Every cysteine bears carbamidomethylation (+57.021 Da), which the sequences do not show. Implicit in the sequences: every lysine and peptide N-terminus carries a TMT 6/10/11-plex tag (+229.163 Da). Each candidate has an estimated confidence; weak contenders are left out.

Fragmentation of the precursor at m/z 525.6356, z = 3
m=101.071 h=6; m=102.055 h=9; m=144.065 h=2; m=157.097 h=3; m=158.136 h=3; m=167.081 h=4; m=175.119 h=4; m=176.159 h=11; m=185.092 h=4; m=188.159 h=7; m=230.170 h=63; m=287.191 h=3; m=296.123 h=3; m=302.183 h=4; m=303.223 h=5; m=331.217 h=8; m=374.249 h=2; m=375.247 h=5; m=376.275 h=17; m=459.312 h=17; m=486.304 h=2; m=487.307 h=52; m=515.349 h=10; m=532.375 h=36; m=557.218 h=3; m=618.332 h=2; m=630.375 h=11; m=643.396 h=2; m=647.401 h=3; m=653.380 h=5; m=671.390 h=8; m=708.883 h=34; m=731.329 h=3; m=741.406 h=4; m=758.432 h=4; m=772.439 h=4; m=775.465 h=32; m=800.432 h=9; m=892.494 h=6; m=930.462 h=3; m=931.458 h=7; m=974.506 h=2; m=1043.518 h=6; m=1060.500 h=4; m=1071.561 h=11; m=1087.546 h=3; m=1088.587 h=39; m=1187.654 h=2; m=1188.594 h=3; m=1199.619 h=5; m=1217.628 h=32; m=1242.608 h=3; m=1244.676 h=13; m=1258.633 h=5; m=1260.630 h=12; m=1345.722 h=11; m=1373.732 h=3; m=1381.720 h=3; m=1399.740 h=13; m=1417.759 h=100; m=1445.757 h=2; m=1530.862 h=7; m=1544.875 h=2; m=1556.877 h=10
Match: TGVPSEQDRK (prob. 0.99)
PTMs: only the fixed ones
Monoisotopic mass: 1573.8830 Da
Mass error: +1.3 ppm
Matched intensity: 55%
Bond coverage: 8 of 9
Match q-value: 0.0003
Observed mass: 1573.885 Da
Residues whose order the peaks leave open: P4-S5
Assignments:
m=101.071 h=6 <immonium Q>; m=102.055 h=9 <immonium E>; m=144.065 h=2 <n/a>; m=157.097 h=3 <int. GV>; m=158.136 h=3 <n/a>; m=167.081 h=4 <int. PS-H2O>; m=175.119 h=4 <n/a>; m=176.159 h=11 <n/a>; m=185.092 h=4 <int. PS>; m=188.159 h=7 <n/a>; m=230.170 h=63 <cleaved tag>; m=287.191 h=3 <n/a>; m=296.123 h=3 <n/a>; m=302.183 h=4 <n/a>; m=303.223 h=5 <a1>; m=331.217 h=8 <b1>; m=374.249 h=2 <n/a>; m=375.247 h=5 <n/a>; m=376.275 h=17 <y1>; m=459.312 h=17 <a3>; m=486.304 h=2 <n/a>; m=487.307 h=52 <b3>; m=515.349 h=10 <y2-NH3>; m=532.375 h=36 <y2>; m=557.218 h=3 <int. PSEQD>; m=618.332 h=2 <n/a>; m=630.375 h=11 <y3-NH3>; m=643.396 h=2 <a5>; m=647.401 h=3 <y3>; m=653.380 h=5 <b5-H2O>; m=671.390 h=8 <b5>; m=708.883 h=34 <n/a>; m=731.329 h=3 <n/a>; m=741.406 h=4 <n/a>; m=758.432 h=4 <y4-NH3>; m=772.439 h=4 <a6>; m=775.465 h=32 <y4>; m=800.432 h=9 <b6>; m=892.494 h=6 <n/a>; m=930.462 h=3 <n/a>; m=931.458 h=7 <n/a>; m=974.506 h=2 <y6-NH3>; m=1043.518 h=6 <b8>; m=1060.500 h=4 <n/a>; m=1071.561 h=11 <y7-NH3>; m=1087.546 h=3 <n/a>; m=1088.587 h=39 <y7>; m=1187.654 h=2 <y8>; m=1188.594 h=3 <n/a>; m=1199.619 h=5 <b9>; m=1217.628 h=32 <n/a>; m=1242.608 h=3 <n/a>; m=1244.676 h=13 <y9>; m=1258.633 h=5 <n/a>; m=1260.630 h=12 <n/a>; m=1345.722 h=11 <n/a>; m=1373.732 h=3 <n/a>; m=1381.720 h=3 <n/a>; m=1399.740 h=13 <n/a>; m=1417.759 h=100 <n/a>; m=1445.757 h=2 <n/a>; m=1530.862 h=7 <n/a>; m=1544.875 h=2 <n/a>; m=1556.877 h=10 <n/a>

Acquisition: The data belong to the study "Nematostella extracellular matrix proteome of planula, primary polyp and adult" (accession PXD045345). The sample under study is from Nematostella vectensis. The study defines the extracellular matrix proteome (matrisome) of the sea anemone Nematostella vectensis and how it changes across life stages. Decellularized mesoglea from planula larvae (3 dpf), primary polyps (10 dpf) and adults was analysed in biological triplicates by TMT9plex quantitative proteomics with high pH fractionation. The digestion used trypsin. The mass spectrometer was Q Exactive.